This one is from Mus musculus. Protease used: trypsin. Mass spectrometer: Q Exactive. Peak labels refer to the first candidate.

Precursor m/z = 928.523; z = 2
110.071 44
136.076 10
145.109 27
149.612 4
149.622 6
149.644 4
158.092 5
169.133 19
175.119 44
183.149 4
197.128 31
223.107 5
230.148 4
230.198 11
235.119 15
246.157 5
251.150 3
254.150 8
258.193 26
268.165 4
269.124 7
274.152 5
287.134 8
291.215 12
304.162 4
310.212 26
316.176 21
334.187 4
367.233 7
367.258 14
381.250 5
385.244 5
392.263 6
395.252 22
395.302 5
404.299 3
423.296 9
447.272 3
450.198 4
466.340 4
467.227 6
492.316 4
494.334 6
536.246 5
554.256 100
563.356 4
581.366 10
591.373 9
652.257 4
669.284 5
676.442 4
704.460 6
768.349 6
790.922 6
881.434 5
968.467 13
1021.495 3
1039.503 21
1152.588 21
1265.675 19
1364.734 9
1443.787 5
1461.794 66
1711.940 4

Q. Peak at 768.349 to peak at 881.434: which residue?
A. The gap amounts to 113.085; the matching residue is leucine or isoleucine (L/I) at residue mass 113.084.

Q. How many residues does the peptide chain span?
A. Its length is 15 residues.

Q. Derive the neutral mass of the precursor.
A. Take the m/z, subtract 1.00728, multiply what remains by 2, and you get 1855.031 Da.

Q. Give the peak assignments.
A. {"175.119": "y1 +R", "304.162": "y2 +E", "467.227": "y3 +Y", "554.256": "y4 +S", "669.284": "y5 +D", "768.349": "y6 +V", "881.434": "y7 +I", "968.467": "y8 +S", "1039.503": "y9 +A", "1152.588": "y10 +L", "1265.675": "y11 +I", "1364.734": "y12 +V", "1461.794": "y13 +P", "258.193": "b1 +(+144.10)-L", "395.252": "b2 +H", "591.373": "b4 +PV", "704.460": "b5 +I", "158.092": "y1-NH3", "287.134": "y2-NH3", "450.198": "y3-NH3", "536.246": "y4-H2O", "652.257": "y5-NH3", "1021.495": "y9-H2O", "1443.787": "y13-H2O", "790.922": "y14-H2O(2+)", "230.198": "a1", "367.258": "a2", "169.133": "int. PV-CO", "197.128": "int. PV", "235.119": "int. HP", "310.212": "int. PVI", "334.187": "int. HPV", "385.244": "int. ILAS", "423.296": "int. PVIL", "447.272": "int. HPVI", "494.334": "int. PVILA", "581.366": "int. PVILAS", "110.071": "H immonium", "136.076": "Y immonium", "145.109": "intact tag"}

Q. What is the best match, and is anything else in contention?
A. {"(+144.10)-LHPVILASIVDSYER": "high"}

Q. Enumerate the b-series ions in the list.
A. b1, b2, b4 and b5.

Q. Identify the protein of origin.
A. Eukaryotic translation initiation factor 3 subunit F (Eif3f, Q9DCH4), residues 98 to 112.

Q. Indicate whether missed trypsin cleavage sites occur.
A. None present.

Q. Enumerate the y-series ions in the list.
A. y1, y2, y3, y4, y5, y6, y7, y8, y9, y10, y11, y12 and y13.